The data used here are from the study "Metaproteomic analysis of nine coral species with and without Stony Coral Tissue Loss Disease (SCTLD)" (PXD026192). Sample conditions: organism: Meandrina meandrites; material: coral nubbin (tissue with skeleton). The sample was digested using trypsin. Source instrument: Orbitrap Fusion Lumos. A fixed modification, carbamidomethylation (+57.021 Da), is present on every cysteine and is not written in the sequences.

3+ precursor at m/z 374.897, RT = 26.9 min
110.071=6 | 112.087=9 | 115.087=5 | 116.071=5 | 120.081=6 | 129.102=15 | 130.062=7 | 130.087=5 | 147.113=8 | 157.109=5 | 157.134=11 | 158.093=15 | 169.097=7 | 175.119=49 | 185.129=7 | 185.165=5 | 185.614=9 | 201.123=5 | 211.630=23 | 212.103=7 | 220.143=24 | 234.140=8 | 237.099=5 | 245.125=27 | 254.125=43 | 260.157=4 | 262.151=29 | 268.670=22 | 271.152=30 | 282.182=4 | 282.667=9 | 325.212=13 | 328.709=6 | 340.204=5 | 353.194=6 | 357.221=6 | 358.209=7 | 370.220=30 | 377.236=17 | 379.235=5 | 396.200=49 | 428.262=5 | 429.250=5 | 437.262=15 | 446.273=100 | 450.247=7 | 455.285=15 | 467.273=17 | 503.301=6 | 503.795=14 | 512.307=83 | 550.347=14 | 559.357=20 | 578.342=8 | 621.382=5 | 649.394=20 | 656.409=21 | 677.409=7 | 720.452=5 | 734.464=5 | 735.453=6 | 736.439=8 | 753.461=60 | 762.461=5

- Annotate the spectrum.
  175.119 y1+ +R, 262.151 y2+ +S, 446.273 y4+ +AL, 559.357 y5+ +I, 656.409 y6+ +P, 328.709 y6++, 753.461 y7+ +P, 377.236 y7++, 455.285 y8++ +R, 512.307 y9++ +N, 370.220 b3+ +VNR, 185.614 b3++, 467.273 b4+ +P, 234.140 b4++, 282.667 b5++ +P, 677.409 b6+ +I, 157.109 y1-H2O+, 158.093 y1-NH3+, 245.125 y2-NH3+, 357.221 y3-H2O+, 358.209 y3-NH3+, 428.262 y4-H2O+, 429.250 y4-NH3+, 735.453 y7-H2O+, 736.439 y7-NH3+, 503.301 y9-H2O++, 503.795 y9-NH3++, 353.194 b3-NH3+, 450.247 b4-NH3+, 157.134 int IA-CO, 185.129 int IA, 201.123 int LS, 271.152 int NR, 282.182 int PIA, 379.235 int PPIA, 112.087 imm R-NH3

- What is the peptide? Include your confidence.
  * VNRPPIALSR, 99%

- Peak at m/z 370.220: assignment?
  The signal at m/z 370.220 is annotated b3+: the first 3 residues (VNR), charge 1+.